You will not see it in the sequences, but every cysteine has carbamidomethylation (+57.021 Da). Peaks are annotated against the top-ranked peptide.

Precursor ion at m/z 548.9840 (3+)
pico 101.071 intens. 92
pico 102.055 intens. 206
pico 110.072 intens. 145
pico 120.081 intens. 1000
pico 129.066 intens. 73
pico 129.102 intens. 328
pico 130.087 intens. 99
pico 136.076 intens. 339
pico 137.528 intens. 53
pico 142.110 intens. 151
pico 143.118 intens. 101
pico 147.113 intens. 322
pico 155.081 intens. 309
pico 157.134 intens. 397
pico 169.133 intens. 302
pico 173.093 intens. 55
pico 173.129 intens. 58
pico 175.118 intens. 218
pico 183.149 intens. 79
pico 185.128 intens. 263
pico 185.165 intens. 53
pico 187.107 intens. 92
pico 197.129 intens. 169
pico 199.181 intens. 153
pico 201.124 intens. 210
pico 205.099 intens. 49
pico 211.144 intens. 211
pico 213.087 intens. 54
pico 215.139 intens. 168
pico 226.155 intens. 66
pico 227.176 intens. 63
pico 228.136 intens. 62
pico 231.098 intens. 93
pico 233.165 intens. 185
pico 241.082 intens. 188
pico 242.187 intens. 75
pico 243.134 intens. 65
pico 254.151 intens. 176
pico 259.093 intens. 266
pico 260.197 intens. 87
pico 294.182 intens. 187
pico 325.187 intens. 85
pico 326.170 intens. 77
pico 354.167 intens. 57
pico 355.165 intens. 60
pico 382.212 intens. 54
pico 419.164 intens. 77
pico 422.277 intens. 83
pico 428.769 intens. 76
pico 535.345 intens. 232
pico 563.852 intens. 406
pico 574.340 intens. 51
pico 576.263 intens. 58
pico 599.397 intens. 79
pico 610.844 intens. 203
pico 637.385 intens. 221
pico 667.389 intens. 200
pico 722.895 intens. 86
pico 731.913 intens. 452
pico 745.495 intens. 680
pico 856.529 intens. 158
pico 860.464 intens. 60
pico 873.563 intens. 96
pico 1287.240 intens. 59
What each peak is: {"y1 +K": 147.113, "y2 +F": 294.182, "y3 +K": 422.277, "y6 +PIL": 745.495, "y7 +Q": 873.563, "y9^2+ +PV": 535.345, "y10^2+ +G": 563.852, "y11^2+ +F": 637.385, "b2 +EE": 259.093, "b5 +IFG": 576.263, "y1-H2O": 129.102, "y1-NH3": 130.087, "y7-NH3": 856.529, "y7-NH3^2+": 428.769, "b2-H2O": 241.082, "b3-H2O": 354.167, "b12-H2O^2+": 667.389, "a1": 102.055, "a2": 231.098, "internal-GP": 155.081, "internal-PV-CO": 169.133, "internal-PI-CO": 183.149, "internal-PV": 197.129, "internal-IL-CO": 199.181, "internal-FG": 205.099, "internal-PI": 211.144, "internal-EI-CO": 215.139, "internal-IL": 227.176, "internal-VQ": 228.136, "internal-LK": 242.187, "internal-EI": 243.134, "internal-GPV": 254.151, "internal-PVQ": 325.187, "immonium Q": 101.071, "immonium F": 120.081}
Best match: EEIFGPVQPILKFK
Certainty: 99%
Close rivals: none close
Elemental formula: C80H125N17O20 | Monoisotopic mass: 1643.9287 Da | Intensity explained: 65% | Source protein: Retinaldehyde dehydrogenase 3 (ALDH1A3, P47895) | Organism: Homo sapiens | Neutral mass: 1643.930 Da

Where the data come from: Biological source: Homo sapiens. Experimental condition: material: prostate tissue, FFPE radical prostatectomy; method: Super-SILAC spike-in standard, Q Exactive; extract: whole cell protein extract, FASP digest, SAX fractionation. Proteins were digested with trypsin. The peptide ions were fragmented by HCD.